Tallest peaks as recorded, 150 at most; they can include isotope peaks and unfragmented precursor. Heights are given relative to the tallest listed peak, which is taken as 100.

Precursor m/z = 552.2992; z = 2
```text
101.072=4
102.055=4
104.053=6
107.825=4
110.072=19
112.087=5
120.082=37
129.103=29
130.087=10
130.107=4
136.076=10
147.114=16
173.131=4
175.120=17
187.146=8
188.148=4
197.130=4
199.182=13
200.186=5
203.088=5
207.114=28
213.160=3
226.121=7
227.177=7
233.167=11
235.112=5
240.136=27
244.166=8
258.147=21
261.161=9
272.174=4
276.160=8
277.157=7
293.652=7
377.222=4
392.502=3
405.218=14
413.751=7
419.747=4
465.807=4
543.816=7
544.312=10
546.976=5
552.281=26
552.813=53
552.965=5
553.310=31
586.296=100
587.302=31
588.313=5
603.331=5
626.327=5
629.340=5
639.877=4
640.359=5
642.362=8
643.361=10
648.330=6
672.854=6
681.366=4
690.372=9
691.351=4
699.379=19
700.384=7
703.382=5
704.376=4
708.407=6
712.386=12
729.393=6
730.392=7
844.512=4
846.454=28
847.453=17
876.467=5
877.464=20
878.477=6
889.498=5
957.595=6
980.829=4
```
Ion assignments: 101.072 -> imm Q, 102.055 -> imm E, 112.087 -> imm R-NH3, 120.082 -> imm F, 175.120 -> y1, 240.136 -> b3-H2O, 258.147 -> b3, 293.652 -> y5++, 377.222 -> a4, 405.218 -> b4, 586.296 -> y5, 587.302 -> y5 iso1, 681.366 -> y6-H2O, 699.379 -> y6, 700.384 -> y6 iso1, 846.454 -> y7, 847.453 -> y7 iso1
Likeliest peptide: GSIFIPQEGR (90%)
PTMs: none
Elemental formula: C49H78N14O15
Theoretical neutral mass: 1102.5771 Da
Precursor mass error: +6.1 ppm
Explained intensity: 38%
Bonds covered: 4 of 9
Protein: FAD-binding oxidoreductase (C3Y92_05360, A0A4P6HLB4)
Precursor neutral mass: 1102.584 Da

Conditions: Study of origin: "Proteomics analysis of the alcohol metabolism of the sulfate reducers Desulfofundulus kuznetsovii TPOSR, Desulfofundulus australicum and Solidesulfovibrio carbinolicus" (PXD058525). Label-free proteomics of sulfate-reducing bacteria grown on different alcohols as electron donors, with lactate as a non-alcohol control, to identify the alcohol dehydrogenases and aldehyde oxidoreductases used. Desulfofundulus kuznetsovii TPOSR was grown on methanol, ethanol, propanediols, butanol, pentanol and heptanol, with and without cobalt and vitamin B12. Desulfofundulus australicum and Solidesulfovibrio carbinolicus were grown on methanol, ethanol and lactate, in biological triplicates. Recorded for this sample: material: cells; genotype: wild type; treatment: electron donor: ethanol; dose: 20 mM; medium: sulfate basal medium with cobalt and vitamin B12; time: mid-exponential phase. The sample was digested using trypsin. The mass spectrometer used was Orbitrap Exploris 480, with HCD as the fragmentation method.